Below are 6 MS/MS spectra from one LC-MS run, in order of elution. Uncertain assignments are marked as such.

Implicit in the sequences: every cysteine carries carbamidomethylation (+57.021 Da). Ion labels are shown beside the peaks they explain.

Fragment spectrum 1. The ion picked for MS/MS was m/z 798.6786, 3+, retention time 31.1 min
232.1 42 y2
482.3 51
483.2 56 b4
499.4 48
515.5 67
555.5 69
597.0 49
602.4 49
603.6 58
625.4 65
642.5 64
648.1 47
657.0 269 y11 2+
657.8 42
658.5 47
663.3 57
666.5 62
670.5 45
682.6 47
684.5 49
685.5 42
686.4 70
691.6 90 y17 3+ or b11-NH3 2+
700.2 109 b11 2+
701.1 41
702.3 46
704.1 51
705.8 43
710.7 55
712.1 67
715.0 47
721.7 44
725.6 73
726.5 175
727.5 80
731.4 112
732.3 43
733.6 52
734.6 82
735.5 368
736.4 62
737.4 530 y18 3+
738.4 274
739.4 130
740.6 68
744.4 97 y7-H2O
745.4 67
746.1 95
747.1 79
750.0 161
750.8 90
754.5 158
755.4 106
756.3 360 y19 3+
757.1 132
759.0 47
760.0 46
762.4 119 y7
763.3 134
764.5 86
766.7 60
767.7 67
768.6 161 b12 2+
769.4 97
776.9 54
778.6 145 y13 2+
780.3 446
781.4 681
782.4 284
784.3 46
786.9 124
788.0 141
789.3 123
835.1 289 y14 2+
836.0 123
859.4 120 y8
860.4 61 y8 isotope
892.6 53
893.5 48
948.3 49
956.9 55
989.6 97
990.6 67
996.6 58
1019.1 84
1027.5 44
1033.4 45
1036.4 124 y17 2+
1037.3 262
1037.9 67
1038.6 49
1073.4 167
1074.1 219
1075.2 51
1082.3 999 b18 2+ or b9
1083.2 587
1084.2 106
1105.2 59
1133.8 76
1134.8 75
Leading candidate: KGHCQDINECRHPGTCPDGR
Conf.: 0.99
Mass error: -1.3 ppm | Protein match: Latent-transforming growth factor beta-binding protein 2 (LTBP2, Q14767) | Taxon: Homo sapiens

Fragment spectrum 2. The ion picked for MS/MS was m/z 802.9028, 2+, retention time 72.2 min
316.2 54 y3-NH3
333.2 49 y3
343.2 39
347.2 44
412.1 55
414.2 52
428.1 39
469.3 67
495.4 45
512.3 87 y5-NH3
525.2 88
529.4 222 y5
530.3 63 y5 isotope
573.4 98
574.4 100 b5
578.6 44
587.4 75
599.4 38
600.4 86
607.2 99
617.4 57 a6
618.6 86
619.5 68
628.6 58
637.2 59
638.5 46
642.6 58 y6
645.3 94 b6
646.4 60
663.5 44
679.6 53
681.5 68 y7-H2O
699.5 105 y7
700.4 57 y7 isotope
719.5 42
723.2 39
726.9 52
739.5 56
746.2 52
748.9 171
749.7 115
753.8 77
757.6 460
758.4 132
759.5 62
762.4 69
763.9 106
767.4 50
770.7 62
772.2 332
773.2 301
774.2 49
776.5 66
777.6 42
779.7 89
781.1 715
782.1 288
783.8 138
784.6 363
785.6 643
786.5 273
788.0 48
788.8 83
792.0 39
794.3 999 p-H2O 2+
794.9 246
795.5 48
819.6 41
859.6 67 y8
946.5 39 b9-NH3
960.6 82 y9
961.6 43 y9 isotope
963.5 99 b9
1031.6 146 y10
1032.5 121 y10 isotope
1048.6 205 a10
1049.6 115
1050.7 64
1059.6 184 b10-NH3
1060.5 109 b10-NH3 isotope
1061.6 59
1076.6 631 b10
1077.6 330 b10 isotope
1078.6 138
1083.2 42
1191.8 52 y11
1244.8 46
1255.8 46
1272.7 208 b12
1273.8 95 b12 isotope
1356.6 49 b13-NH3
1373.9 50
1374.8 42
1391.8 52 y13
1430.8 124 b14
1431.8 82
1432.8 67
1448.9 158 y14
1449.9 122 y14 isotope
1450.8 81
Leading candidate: RGSLCATCGLPVTGR
Conf.: 0.99
Mass error: -0.8 ppm | Protein match: Transforming growth factor beta-1-induced transcript 1 protein (TGFB1I1, O43294) | Taxon: Homo sapiens

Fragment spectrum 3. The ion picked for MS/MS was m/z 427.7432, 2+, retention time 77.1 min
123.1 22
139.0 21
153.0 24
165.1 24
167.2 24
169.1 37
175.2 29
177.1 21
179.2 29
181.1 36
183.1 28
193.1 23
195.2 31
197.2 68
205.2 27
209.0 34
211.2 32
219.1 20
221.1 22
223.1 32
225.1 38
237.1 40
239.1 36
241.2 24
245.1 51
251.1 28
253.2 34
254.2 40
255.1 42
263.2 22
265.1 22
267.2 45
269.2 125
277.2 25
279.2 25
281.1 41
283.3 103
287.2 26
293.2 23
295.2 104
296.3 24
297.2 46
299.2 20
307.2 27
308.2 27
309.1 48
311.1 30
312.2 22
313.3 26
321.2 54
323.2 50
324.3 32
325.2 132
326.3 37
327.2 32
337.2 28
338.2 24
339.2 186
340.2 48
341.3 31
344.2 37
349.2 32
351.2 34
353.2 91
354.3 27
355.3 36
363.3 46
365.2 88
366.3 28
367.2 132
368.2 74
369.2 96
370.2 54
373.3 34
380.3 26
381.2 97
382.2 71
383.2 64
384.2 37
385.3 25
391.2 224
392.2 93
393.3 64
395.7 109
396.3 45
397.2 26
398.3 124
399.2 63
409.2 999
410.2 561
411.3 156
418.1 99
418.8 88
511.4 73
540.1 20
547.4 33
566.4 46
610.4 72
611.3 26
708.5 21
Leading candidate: not identified

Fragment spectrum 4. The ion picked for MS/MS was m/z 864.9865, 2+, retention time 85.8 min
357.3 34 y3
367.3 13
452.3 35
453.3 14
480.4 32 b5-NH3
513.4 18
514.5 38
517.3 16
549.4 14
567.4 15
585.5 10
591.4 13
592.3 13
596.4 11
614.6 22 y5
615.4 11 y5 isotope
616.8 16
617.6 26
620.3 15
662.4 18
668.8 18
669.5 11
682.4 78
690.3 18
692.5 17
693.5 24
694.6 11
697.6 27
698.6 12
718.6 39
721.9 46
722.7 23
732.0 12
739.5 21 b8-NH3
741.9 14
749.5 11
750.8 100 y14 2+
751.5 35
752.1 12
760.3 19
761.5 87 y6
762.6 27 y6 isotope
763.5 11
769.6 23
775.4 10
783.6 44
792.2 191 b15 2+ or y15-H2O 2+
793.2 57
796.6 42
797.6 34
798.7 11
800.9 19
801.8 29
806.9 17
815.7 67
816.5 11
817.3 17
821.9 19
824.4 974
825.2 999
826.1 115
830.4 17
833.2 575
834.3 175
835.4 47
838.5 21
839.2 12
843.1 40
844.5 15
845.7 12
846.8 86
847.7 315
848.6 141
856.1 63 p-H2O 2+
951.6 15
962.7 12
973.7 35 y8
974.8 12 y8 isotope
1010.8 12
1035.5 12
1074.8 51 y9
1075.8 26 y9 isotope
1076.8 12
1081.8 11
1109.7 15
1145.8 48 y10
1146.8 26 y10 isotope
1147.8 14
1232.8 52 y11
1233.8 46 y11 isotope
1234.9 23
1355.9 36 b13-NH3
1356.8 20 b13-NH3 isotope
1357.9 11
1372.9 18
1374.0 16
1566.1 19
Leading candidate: QTGPISATLVM[Oxidation]TRPIK
Conf.: 0.90
Mass error: -1.1 ppm | Protein match: Fibulin-5 (FBLN5, Q9UBX5) | Taxon: Homo sapiens

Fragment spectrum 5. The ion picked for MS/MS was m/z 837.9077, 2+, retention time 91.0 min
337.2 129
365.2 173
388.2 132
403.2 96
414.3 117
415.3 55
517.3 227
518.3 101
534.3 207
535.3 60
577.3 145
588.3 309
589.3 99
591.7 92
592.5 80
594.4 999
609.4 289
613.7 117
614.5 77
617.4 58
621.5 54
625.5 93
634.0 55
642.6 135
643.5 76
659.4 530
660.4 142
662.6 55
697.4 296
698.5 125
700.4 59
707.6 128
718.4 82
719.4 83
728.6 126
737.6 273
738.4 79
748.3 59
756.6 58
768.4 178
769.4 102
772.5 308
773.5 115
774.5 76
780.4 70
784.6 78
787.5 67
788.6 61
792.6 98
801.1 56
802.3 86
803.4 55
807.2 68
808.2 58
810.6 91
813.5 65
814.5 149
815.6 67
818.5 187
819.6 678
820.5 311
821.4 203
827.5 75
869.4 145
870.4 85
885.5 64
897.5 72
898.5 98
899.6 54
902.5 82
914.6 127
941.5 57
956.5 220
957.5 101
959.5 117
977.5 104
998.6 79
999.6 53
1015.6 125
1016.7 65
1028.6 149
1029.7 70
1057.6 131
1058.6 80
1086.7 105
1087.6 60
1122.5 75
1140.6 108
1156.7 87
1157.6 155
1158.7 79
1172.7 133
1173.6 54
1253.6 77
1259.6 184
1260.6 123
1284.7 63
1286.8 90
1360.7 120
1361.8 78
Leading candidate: unidentified

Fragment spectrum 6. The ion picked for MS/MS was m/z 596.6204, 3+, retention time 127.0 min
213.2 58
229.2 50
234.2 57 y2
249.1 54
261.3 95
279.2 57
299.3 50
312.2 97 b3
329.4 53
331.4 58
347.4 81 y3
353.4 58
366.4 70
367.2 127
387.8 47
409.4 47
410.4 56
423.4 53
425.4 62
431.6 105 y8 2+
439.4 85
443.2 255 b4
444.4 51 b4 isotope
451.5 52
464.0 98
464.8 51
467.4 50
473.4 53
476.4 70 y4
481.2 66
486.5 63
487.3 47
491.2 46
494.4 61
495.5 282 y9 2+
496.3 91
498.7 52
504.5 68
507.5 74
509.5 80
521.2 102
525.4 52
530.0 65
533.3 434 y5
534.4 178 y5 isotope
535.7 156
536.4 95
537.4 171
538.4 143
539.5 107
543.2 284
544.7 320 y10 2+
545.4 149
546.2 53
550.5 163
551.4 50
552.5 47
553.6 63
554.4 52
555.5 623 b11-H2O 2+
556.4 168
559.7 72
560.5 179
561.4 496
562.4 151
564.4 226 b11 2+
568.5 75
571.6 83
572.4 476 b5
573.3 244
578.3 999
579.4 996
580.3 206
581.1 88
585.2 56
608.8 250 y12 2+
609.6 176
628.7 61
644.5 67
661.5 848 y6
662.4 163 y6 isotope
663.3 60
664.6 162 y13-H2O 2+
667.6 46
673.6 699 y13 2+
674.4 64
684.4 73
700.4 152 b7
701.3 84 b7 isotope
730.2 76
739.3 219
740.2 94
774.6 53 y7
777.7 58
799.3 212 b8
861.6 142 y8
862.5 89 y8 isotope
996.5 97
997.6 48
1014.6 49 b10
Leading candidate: [Gln->pyro-Glu]-QAEMEGAVQSIQGELSK
Conf.: 0.99
Mass error: -0.8 ppm | Protein match: Caveolae-associated protein 1 (CAVIN1, Q6NZI2) | Taxon: Homo sapiens

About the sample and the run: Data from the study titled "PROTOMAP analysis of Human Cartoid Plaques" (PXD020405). The analysed material came from Homo sapiens. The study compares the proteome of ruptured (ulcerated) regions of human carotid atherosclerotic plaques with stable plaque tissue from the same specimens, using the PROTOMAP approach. Recorded for this sample: material: carotid atherosclerotic plaque tissue; clinical group: carotid atherosclerosis; method: SDS-PAGE in-gel tryptic digest, label-free LC-MS/MS; fraction: gel band 10. The protease here was trypsin. Fragmentation used: CID. The fragment scans are low resolution (about ±0.5 m/z).